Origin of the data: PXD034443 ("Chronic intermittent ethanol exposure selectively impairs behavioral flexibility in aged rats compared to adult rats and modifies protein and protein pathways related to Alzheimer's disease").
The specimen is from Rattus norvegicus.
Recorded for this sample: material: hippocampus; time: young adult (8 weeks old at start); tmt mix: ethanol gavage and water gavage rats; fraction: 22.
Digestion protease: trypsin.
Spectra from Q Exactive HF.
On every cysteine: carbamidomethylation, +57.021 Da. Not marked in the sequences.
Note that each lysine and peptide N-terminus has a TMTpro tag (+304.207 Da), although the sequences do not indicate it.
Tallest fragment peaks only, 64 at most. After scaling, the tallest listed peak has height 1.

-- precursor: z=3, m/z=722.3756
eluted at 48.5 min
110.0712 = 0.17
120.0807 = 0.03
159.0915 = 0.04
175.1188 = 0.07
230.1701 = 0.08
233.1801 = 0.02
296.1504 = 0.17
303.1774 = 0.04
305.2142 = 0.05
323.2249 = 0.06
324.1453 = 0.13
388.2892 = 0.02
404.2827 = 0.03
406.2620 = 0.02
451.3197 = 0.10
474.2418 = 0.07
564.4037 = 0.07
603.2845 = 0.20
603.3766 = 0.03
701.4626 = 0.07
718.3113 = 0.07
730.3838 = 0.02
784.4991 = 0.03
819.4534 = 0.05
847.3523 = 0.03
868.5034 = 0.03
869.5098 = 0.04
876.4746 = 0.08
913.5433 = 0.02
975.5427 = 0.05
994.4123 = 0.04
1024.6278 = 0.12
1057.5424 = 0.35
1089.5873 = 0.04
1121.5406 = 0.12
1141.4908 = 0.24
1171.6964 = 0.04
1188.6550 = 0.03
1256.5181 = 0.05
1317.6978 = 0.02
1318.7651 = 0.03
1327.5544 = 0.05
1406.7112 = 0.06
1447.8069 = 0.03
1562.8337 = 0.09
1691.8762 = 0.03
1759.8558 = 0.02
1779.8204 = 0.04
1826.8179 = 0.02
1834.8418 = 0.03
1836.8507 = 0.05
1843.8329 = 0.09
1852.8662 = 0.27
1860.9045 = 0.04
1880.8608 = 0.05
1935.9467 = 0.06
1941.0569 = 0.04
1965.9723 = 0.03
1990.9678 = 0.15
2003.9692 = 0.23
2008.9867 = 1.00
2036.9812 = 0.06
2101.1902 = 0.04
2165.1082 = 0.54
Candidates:
1) TKADFFEDENGQR | confident, 99%
Formula: C82[13C]14H147N21[15N]4O31 | Monoisotopic mass: 2164.1046 Da | Share of listed intensity explained: 30% | Protein match: Fatty acid CoA ligase Acsl3 (Acsl3, Q63151) | Species: Rattus norvegicus | Precursor neutral mass: 2164.105 Da | Stretches of unproven order: N10-G11
Peak identities:
m/z 2165.1082: p
m/z 1141.4908: y9
m/z 603.2845: y5
m/z 1024.6278: b4
m/z 1562.8337: b8
m/z 175.1188: y1
m/z 474.2418: y4
m/z 718.3113: y6
m/z 1256.5181: y10
m/z 1327.5544: y11
m/z 305.2142: cleaved tag
m/z 1171.6964: b5
m/z 303.1774: y2
m/z 847.3523: y7
m/z 1318.7651: b6
m/z 120.0807: imm F
m/z 1447.8069: b7
m/z 1691.8762: b9
m/z 1759.8558: y12
m/z 406.2620: b1